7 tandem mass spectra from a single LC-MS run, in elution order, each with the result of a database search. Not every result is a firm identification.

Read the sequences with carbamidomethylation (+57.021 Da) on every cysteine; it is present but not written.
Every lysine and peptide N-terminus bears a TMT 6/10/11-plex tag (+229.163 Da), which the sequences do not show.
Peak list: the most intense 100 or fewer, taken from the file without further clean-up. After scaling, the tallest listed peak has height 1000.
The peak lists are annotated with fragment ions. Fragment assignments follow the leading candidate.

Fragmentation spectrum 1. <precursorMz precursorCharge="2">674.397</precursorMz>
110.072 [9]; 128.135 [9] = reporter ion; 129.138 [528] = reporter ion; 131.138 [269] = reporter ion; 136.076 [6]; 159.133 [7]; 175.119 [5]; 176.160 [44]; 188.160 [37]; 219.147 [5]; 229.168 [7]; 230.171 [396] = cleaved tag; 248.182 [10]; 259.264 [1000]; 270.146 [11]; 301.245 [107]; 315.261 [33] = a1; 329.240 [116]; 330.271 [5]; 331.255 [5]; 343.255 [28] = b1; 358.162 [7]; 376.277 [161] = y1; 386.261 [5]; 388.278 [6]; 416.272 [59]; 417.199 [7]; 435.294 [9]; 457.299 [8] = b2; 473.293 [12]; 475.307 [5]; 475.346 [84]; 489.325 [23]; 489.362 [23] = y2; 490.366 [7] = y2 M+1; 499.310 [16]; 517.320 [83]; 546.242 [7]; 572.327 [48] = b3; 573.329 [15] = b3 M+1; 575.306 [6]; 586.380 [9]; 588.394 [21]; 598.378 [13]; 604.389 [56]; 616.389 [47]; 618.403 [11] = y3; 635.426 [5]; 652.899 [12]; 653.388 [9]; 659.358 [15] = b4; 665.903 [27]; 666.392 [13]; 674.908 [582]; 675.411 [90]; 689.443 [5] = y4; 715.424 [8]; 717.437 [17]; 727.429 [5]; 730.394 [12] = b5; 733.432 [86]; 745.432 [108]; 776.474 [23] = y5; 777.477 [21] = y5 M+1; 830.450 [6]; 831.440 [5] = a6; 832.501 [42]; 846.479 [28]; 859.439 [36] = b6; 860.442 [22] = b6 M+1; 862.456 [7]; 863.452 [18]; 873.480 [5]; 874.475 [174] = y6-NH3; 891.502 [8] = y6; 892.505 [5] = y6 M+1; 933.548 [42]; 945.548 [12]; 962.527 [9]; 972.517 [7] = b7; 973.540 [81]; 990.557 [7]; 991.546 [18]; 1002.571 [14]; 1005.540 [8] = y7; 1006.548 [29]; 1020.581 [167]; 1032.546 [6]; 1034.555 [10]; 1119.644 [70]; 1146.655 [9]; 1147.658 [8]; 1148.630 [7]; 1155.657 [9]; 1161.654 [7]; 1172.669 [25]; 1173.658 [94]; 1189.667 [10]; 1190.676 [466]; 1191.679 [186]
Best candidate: INN[Deamidated]SAELK
Certainty: possible, 50%
Could also be: IN[Deamidated]NSAELK [unlikely, 35%]; other [unlikely, 15%]
The fragments leave the site open.

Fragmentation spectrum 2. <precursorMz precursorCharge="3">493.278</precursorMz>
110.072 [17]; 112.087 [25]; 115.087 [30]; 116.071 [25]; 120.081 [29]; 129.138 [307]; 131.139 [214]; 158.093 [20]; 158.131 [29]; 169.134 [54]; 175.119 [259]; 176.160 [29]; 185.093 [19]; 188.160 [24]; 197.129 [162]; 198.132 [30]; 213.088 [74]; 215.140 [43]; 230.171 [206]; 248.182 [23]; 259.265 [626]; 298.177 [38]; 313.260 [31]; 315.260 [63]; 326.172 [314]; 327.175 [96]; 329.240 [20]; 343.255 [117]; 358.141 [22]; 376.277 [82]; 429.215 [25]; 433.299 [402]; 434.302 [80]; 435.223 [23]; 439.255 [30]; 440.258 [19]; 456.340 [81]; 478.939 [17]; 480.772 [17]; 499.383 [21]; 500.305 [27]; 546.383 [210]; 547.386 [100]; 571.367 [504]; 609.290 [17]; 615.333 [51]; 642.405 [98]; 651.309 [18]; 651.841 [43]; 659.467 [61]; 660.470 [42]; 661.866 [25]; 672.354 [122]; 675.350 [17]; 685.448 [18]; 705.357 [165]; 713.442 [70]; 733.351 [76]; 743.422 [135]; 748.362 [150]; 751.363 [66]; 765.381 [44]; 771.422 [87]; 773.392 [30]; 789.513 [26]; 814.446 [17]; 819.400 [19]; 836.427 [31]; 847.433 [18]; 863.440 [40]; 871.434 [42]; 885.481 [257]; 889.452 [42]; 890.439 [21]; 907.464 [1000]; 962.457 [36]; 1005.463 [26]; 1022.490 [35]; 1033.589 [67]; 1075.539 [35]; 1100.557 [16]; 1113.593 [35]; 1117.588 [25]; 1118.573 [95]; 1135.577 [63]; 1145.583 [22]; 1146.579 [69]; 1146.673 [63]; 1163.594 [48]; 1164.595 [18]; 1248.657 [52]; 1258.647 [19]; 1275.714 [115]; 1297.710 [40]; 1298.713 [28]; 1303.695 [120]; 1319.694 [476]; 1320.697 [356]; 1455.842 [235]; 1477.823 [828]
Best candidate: unknown

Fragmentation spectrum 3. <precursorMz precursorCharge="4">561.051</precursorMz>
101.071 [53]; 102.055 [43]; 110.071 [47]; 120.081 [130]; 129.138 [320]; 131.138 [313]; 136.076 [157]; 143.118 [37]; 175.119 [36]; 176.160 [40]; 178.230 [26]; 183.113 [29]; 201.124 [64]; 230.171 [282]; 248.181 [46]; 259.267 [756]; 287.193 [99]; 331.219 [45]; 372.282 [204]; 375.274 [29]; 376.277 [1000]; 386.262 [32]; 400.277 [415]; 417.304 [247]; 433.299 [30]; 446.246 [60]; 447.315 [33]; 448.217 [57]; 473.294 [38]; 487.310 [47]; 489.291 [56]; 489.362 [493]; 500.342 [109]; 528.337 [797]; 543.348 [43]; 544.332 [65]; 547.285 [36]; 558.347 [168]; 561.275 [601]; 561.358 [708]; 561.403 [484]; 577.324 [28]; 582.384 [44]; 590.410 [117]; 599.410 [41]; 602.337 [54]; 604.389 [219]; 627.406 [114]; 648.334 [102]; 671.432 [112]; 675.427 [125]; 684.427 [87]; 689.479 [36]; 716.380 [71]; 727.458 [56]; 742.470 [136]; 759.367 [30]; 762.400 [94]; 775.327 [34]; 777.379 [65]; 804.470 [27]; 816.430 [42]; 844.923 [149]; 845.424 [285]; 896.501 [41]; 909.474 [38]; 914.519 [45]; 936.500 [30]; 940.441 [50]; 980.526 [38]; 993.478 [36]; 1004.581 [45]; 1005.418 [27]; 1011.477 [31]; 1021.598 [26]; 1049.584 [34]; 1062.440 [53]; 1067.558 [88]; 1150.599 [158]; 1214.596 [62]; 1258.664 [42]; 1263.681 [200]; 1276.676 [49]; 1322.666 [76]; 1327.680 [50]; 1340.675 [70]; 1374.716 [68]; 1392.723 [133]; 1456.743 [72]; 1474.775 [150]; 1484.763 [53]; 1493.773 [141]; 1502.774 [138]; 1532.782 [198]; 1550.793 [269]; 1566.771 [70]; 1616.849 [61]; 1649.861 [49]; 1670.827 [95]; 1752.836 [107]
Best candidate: unassigned

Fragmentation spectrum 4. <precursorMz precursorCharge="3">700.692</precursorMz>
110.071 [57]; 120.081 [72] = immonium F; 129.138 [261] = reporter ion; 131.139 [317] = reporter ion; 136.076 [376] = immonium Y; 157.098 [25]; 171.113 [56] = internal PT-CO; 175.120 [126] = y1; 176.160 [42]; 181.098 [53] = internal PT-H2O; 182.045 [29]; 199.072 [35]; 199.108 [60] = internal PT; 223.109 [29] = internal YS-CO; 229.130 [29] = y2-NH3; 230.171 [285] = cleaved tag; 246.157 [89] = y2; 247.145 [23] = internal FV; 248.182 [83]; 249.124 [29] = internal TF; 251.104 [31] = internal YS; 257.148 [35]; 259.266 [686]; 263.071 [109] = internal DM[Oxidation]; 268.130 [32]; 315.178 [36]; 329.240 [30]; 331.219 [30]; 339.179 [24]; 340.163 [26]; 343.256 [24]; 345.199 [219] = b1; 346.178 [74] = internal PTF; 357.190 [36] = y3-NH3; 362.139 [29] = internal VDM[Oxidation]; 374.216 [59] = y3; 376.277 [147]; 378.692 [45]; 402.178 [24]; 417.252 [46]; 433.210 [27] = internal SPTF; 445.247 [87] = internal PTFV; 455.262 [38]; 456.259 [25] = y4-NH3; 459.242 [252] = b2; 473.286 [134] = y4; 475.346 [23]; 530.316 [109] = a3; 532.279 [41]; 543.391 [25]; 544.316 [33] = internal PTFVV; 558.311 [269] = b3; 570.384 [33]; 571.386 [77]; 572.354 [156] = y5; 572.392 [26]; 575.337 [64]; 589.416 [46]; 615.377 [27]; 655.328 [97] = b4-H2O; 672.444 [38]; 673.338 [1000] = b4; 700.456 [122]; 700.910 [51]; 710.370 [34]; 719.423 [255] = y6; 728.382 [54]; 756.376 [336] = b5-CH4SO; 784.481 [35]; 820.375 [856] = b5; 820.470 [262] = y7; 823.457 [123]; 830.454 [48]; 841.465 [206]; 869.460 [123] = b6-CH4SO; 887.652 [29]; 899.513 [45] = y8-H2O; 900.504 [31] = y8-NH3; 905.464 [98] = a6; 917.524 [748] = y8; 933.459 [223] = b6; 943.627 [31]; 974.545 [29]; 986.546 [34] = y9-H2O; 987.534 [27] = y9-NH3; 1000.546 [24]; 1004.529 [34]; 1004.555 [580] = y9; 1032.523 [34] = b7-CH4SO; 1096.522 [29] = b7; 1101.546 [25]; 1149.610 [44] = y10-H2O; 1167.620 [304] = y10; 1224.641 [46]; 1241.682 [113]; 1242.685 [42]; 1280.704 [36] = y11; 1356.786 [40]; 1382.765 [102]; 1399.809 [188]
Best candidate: N[Deamidated]NVDM[Oxidation]IYSPTFVVQAR
Certainty: probable, 95%

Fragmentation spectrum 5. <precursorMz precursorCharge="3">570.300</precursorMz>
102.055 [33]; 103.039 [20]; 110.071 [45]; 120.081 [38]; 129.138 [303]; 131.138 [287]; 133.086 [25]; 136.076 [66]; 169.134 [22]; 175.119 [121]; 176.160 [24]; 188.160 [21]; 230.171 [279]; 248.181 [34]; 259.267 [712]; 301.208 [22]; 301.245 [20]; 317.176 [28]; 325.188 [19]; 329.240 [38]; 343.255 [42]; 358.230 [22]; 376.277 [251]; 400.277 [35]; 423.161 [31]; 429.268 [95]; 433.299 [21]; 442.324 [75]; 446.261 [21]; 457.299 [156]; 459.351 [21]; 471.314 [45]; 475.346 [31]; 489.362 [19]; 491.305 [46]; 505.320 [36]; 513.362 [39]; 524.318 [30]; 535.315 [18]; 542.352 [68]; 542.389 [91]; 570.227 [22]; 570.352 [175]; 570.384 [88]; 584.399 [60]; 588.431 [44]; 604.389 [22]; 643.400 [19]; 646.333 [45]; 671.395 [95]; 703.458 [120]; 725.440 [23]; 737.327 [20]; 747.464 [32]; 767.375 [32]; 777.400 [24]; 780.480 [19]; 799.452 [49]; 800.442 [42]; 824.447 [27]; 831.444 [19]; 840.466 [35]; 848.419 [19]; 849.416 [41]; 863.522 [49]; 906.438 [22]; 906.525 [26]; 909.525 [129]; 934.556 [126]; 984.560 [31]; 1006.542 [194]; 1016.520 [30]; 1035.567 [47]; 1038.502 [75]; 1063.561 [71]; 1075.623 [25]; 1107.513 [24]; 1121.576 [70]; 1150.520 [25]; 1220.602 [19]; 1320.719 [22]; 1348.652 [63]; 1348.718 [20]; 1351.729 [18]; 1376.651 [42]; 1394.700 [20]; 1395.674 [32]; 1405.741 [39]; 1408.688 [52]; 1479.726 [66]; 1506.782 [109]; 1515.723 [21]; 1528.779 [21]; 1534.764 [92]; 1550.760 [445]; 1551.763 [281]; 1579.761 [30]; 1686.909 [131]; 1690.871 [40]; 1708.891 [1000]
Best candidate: no peptide assigned

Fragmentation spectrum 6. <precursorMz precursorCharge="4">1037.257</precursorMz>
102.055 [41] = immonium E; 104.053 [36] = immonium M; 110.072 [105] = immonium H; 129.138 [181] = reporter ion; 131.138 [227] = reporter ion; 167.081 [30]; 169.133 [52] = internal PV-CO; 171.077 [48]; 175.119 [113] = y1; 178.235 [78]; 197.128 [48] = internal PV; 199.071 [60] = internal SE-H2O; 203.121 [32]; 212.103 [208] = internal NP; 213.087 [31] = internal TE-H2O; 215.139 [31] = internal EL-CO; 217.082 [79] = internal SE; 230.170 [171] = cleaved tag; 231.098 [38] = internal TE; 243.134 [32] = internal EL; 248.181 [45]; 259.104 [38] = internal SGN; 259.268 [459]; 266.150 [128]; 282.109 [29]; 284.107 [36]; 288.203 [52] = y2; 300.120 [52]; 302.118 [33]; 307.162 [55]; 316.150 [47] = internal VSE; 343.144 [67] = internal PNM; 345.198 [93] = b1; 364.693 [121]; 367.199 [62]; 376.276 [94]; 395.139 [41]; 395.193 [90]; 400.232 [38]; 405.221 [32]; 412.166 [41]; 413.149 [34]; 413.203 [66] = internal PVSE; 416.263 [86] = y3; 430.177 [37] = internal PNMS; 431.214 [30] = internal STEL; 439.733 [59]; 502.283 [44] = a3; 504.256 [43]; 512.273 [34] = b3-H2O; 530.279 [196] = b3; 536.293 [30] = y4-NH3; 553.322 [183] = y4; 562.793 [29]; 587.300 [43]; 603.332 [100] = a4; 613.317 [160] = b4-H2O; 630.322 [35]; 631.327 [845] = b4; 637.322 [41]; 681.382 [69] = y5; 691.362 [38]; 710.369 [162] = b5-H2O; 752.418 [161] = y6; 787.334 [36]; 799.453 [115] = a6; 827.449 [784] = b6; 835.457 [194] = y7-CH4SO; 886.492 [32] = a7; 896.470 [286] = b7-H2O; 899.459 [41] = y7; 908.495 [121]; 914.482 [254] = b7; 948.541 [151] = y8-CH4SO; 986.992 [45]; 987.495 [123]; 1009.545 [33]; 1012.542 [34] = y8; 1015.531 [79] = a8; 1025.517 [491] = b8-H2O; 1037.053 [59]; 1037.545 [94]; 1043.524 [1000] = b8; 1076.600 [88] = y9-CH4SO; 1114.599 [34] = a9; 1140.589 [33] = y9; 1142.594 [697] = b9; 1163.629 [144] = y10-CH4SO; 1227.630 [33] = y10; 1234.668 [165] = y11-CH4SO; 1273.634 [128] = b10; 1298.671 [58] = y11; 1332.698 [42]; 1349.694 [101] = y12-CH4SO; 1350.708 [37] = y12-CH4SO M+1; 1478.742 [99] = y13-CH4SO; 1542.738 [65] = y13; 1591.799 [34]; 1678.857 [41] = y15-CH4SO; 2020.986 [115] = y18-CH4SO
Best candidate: DGQTPVSEVMSTELVSGNPNMSLEDASQLM[Oxidation]AQHQIR at M+1
Certainty: probable, 90%

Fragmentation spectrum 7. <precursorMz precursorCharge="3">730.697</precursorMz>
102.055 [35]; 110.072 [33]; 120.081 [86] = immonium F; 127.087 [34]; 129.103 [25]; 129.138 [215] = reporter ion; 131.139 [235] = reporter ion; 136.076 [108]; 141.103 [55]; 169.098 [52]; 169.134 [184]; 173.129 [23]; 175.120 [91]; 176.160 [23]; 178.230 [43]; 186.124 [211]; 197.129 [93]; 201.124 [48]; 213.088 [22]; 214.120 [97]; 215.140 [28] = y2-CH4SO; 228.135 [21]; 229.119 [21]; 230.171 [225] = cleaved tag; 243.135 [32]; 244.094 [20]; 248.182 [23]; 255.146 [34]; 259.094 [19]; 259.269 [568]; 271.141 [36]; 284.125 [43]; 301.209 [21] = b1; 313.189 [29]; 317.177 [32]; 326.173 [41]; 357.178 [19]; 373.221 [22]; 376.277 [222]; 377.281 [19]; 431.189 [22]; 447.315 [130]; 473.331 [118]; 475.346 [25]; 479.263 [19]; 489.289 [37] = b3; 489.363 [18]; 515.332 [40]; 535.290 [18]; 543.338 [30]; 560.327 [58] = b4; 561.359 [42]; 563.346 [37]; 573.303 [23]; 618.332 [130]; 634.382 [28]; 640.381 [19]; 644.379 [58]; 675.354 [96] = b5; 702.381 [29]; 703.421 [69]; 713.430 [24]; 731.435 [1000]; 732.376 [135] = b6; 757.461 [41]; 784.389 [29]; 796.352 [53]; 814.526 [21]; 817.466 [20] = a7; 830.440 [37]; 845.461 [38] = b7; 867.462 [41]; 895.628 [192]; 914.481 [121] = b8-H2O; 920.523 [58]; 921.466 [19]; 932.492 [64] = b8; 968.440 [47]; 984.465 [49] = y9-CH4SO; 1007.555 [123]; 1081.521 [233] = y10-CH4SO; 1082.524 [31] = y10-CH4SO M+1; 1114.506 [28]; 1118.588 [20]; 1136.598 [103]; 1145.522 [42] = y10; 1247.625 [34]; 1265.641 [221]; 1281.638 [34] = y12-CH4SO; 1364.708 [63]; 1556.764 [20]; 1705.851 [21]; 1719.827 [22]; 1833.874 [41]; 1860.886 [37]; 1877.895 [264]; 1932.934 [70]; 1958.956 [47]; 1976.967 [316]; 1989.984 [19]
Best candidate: ASTADGLSIPAETFLDAM[Oxidation]L + a sodium ion in place of a proton (+21.982 Da) (site open)
Certainty: possible, 40%
Could also be: other [possible, 60%]

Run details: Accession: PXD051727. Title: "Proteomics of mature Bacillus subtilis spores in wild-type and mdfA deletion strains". The sample material stems from Bacillus subtilis PY79. The study asks how metabolic differentiation during sporulation, which depends on the mdfA (yjbA) gene, affects the proteome of mature Bacillus subtilis spores. Wild-type and mdfA deletion spores were labelled with two TMT10plex tags (129C and 130N), combined, and split into eight high-pH reversed-phase fractions. Recorded for this sample: strain: PY79; material: mature spores; extract: high pH reversed-phase peptide fraction; fraction: 3. Protein cleavage by trypsin. Instrument of acquisition: Orbitrap Fusion.